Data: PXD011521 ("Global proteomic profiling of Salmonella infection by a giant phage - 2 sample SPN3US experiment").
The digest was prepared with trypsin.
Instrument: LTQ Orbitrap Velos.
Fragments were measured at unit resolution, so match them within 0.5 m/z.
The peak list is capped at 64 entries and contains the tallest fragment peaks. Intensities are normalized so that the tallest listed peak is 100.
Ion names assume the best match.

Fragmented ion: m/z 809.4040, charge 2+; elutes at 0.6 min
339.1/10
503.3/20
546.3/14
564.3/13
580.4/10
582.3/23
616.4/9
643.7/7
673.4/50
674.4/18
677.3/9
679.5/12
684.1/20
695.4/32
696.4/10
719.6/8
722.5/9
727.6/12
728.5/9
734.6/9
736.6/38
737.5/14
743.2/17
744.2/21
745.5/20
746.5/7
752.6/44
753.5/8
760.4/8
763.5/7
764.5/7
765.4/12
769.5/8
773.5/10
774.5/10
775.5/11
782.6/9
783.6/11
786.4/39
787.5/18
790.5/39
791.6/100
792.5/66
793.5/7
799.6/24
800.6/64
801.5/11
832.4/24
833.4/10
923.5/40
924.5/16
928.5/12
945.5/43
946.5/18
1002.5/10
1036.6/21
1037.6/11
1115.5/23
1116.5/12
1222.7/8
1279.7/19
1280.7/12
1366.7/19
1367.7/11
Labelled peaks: 503.3: y5+, 616.4: y6+ +L, 673.4: y7+ +G, 786.4: y8+ +L, 923.5: y9+ +H, 1036.6: y10+ +I, 1222.7: y12+ +GE, 1279.7: y13+ +G, 1366.7: y14+ +S, 684.1: y14++, 752.6: y15++ +H, 339.1: b4+, 582.3: b7+ +GGE, 695.4: b8+ +I, 832.4: b9+ +H, 945.5: b10+ +L, 1002.5: b11+ +G, 1115.5: b12+ +L, 643.7: b14++ +GN, 679.5: b15++ +A, 736.6: b16++ +N, 564.3: b7-H2O+, 677.3: b8-H2O+, 800.6: prec-H2O++, 674.4: y7+ M+1, 696.4: b8+ M+1, 787.5: y8+ M+1, 833.4: b9+ M+1, 924.5: y9+ M+1, 946.5: b10+ M+1, 1037.6: y10+ M+1, 1116.5: b12+ M+1, 1280.7: y13+ M+1, 1367.7: y14+ M+1
Ranked matches:
1) GGHSGGEIHLGLGNANK 0.99
Modified residues: none; Intensity explained: 59%; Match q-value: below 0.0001; Neutral mass: 1616.793 Da; Order taken from the database: G6-E7, G13-N14